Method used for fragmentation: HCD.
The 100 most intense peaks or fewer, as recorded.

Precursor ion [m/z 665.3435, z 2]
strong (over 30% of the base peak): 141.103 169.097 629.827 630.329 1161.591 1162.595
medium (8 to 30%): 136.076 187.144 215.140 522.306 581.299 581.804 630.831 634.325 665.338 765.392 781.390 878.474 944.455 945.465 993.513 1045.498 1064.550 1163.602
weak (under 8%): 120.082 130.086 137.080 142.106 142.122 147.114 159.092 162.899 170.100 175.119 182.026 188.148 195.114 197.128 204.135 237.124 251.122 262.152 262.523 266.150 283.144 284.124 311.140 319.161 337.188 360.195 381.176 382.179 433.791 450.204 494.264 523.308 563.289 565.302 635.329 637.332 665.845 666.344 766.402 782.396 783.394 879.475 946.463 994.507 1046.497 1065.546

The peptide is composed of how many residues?
It contains 12 residues.

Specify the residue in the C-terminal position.
Arginine, written R.

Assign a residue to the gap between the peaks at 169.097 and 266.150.
That is a gap of 97.053, so it matches proline (P) (residue mass 97.053).

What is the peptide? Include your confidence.
APPADLQDFLSR
P(correct): 0.99

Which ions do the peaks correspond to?
ion	m/z
y10	1161.59
y11^2+	629.83
y10 13C	1162.60
y11^2+ 13C	630.33
a2	141.10
b2	169.10
y10 13C2	1163.60
y10^2+	581.30
y11^2+ 13C2	630.83
y8	993.51
y9	1064.55
y7	878.47
y10^2+ 13C	581.80
y4	522.31
y6	765.39
y7 13C	879.48
b3	266.15
immonium F	120.08
int. PPAD	381.18
int. PAD	284.12
y5	637.33
y9 13C	1065.55
int. PPAD 13C	382.18
b6	565.30
y6 13C	766.40
b4	337.19
y1	175.12
y4 13C	523.31
int. PP	195.11
int. PPADL	494.26
b2 13C	170.10
a2 13C	142.11
y2	262.15

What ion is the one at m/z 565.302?
Peak m/z 565.302 -> b6: the first 6 residues (APPADL), charge 1+.